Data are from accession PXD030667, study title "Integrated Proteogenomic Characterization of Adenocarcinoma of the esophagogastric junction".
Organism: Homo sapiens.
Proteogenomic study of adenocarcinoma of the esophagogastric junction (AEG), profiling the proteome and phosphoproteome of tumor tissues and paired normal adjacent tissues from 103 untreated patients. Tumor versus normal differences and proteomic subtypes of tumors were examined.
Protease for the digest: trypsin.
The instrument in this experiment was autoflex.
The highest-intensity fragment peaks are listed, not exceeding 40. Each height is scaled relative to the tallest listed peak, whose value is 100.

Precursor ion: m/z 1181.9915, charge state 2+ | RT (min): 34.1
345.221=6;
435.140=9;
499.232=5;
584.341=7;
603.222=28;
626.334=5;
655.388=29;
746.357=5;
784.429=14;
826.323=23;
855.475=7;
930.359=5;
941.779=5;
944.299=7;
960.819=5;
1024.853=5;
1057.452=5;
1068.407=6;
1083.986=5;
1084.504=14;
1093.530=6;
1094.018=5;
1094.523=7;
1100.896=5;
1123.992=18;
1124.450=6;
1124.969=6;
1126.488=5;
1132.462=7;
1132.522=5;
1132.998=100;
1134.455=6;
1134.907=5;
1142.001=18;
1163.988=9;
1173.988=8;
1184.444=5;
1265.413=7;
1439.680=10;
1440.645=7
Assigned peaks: 345.221 [y3 +GIR] | 584.341 [y6 +PAA] | 655.388 [y7 +A] | 784.429 [y8 +E] | 855.475 [y9 +A] | 1439.680 [y15] | 1126.488 [y22 2+] | 435.140 [b3 +[Gln->pyro-Glu]-QRS[Phospho]] | 603.222 [b5 +PA] | 1265.413 [b11] | 826.323 [b8-H3PO4] | 1132.998 [p-H3PO4 2+]
Likeliest peptide: [Gln->pyro-Glu]-QRS[Phospho]PAPGS[Phospho]PDEEGGAEAPAAGIR
Match confidence: 0.90
PTMs: cyclisation to pyroglutamate on the N-terminus, phosphorylation on S3 and phosphorylation on S8; Precursor error: +2.4 ppm; Bond coverage: 10 of 22; Protein match: Synemin (SYNM, O15061); Residues: 1042-1064; Precursor neutral mass: 2361.968 Da; Residues the ladder does not order: R2-S3, P4-A5, P6-S8, P9-E11, E12-G14, P18-A20, G21-R23